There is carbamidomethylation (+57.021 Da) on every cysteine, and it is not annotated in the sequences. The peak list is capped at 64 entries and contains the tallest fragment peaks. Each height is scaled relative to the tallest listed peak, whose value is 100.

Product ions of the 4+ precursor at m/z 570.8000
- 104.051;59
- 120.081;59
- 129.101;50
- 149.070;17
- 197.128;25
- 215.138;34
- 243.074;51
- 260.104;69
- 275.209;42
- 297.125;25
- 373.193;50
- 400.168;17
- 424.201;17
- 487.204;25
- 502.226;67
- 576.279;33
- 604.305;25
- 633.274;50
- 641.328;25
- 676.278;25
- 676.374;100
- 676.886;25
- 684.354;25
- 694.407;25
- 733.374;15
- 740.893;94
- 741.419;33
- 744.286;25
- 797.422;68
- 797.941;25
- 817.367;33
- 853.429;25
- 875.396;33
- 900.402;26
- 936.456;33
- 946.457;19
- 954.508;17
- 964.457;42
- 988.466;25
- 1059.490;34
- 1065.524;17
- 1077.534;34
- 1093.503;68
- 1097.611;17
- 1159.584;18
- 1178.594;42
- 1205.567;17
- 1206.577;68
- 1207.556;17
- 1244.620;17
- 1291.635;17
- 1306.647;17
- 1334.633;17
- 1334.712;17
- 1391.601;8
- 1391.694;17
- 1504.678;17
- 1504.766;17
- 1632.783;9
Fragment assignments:
104.051	imm(M)
120.081	imm(F)
129.101	y1-18
260.104	b2
275.209	y2
373.193	b3
502.226	b4
676.374	y11^2
740.893	y12^2
797.422	y13^2
954.508	y16^2
1334.712	y11-17
Candidate: MQLEGQIESMREELAFLKK
Confidence: 90%
Could also be: n/a
Mods: none; Chemical formula: C99H166N26O31S2; Calculated mass: 2279.1654 Da; Bonds covered: 7 of 18

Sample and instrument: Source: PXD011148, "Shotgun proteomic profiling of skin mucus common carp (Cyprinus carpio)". organism=Cyprinus carpio. Sample details: material: skin mucus; treatment: non-exposed control; group: non-exposed control. Enzyme used for proteolysis: trypsin. MS instrument: TripleTOF 5600.